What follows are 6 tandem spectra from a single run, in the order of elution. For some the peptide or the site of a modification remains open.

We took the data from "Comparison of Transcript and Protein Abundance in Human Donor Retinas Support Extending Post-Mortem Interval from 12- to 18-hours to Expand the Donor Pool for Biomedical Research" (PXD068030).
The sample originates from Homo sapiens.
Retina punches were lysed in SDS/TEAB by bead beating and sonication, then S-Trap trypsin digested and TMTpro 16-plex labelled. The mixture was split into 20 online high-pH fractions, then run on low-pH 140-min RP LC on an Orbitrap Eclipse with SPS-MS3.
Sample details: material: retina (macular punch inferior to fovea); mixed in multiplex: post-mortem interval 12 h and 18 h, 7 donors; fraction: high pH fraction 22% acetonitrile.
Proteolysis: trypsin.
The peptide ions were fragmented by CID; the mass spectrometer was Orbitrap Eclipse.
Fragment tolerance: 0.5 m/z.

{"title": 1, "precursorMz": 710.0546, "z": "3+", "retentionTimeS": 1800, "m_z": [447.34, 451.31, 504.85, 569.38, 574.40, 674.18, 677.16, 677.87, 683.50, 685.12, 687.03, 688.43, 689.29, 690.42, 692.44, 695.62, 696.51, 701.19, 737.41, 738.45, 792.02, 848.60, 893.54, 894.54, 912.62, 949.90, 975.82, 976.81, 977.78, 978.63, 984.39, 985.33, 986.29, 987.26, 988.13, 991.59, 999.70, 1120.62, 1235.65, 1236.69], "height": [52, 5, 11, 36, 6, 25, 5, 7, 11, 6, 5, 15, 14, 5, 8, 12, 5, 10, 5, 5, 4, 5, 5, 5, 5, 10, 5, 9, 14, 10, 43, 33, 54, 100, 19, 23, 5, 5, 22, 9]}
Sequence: (tmtpro)-GALTTQDEN(deam)GQTK(tmtpro)R
Match confidence: 0.98
Also possible: none
What each peak is:
ion	m/z
y5	893.54
y5 2+	447.34
y6 2+	504.85
y7 2+	569.38
y11 2+	792.02
b8	1120.62
b9	1235.65
b13 2+	977.78
b7 or y6-NH3	991.59
b9 M+1	1236.69

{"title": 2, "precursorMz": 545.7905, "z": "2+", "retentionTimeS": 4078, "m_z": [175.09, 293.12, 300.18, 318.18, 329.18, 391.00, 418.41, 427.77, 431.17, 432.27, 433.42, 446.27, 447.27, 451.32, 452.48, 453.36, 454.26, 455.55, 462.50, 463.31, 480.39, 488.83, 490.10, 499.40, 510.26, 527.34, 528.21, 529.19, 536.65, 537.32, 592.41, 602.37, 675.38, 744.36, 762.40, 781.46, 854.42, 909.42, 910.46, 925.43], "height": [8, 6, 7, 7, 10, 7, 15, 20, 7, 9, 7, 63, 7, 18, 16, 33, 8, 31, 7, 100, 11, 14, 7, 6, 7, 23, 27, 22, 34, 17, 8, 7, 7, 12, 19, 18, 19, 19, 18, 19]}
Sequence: (tmtpro)-LYGSEAF
Match confidence: 0.99
Also possible: none
What each peak is:
ion	m/z
y4	453.36
y5	510.26
b1	418.41
b5	854.42
b6	925.43
parent-H2O 2+	536.65
y4 M+1	454.26

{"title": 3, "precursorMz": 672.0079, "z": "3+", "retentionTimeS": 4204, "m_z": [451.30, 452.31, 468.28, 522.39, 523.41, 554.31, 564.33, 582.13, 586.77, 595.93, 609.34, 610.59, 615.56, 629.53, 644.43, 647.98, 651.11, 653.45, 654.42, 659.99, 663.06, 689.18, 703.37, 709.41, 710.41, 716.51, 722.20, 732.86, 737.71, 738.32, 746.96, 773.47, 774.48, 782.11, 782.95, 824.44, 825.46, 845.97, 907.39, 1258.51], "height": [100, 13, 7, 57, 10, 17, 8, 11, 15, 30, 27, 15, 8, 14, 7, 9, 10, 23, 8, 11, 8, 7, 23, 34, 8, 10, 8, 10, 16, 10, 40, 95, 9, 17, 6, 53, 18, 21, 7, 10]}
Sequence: (tmtpro)-YQIDPDAC(triox)FSAK(tmtpro)
Match confidence: 0.90
Also possible: none
What each peak is:
ion	m/z
y1	451.30
y2	522.39
y3	609.34
y5	907.39
y8 2+	595.93
y9 2+	653.45
b1	468.28
b3	709.41
b4	824.44
b7 2+	554.31
b8	1258.51
b9 2+	703.37
b10 2+	746.96
y8-H2O 2+	586.77
y9-H2O 2+	644.43
b11-H2O 2+	773.47
y1 M+1	452.31
y2 M+1	523.41
b3 M+1	710.41
b4 M+1	825.46

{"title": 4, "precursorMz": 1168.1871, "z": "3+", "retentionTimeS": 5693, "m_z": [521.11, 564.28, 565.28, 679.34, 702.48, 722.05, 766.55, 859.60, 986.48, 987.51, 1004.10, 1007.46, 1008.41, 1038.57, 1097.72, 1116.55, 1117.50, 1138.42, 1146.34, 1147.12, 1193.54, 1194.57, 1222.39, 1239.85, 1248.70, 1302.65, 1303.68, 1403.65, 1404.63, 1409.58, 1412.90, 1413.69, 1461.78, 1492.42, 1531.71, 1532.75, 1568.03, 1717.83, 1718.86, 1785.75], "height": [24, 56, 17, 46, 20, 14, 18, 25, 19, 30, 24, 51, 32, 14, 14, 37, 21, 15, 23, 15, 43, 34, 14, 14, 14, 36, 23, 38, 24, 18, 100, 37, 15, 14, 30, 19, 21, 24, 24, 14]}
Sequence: (tmtpro)-NPWGEVEWTGAWSDSSSEWN(deam)NVDPYER
Match confidence: 0.50
Also possible: (tmtpro)-NPWGEVEWTGAWSDSSSEWNN(deam)VDPYER - 0.35
The peaks do not settle the modification site.
What each peak is (first sequence):
ion	m/z
y4	564.28
y5	679.34
y8	1007.46
y9	1193.54
y11	1409.58
y15	1785.75
y16 2+	986.48
b3	702.48
b6	987.51
b7	1116.55
b8	1302.65
b9	1403.65
b11	1531.71
b11 2+	766.55
b12	1717.83
b12 2+	859.60
b15 2+	1004.10
b19 2+	1248.70
b22 2+	1412.90
b16-H2O 2+	1038.57
b19-H2O 2+	1239.85
y4 M+1	565.28
y8 M+1	1008.41
b7 M+1	1117.50
y9 M+1	1194.57
b8 M+1	1303.68
b9 M+1	1404.63
b11 M+1	1532.75
b12 M+1	1718.86

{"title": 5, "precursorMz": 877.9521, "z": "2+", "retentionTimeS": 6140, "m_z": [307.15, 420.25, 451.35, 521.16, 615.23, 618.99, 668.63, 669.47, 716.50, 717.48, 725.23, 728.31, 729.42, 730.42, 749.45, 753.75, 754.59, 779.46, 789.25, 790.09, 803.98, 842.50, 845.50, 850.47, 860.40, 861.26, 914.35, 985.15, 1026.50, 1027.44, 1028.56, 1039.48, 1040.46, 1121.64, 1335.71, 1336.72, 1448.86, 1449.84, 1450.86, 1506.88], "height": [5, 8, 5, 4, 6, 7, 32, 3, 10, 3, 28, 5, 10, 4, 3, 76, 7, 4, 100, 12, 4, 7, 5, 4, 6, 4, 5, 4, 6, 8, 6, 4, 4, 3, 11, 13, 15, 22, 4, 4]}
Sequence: (tmtpro)-QALVEFEDVLGAC(cam)
Match confidence: 0.90
Also possible: none
What each peak is:
ion	m/z
y3	307.15
y4	420.25
y9	1039.48
b4	716.50
b5	845.50
b7	1121.64
b9	1335.71
b10	1448.86
b4 M+1	717.48

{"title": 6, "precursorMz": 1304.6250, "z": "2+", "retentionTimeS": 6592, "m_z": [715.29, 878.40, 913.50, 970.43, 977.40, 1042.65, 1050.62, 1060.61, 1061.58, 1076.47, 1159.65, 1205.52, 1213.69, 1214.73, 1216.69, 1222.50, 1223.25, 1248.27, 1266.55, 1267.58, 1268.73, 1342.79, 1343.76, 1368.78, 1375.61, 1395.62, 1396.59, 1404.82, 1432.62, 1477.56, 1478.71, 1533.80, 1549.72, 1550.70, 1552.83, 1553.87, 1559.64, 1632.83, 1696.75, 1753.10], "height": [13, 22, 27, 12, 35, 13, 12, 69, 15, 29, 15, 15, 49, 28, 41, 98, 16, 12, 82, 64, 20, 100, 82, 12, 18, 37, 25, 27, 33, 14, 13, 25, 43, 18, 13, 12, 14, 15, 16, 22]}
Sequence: (tmtpro)-FVAISDLYEPIDDGC(cam)ESQVF
Match confidence: 0.60
Also possible: none
What each peak is:
ion	m/z
y11	1266.55
y12	1395.62
b7	1050.62
b8	1213.69
b9	1342.79
b11	1552.83
b8 M+1	1214.73
y11 M+1	1267.58
b9 M+1	1343.76
y12 M+1	1396.59
b11 M+1	1553.87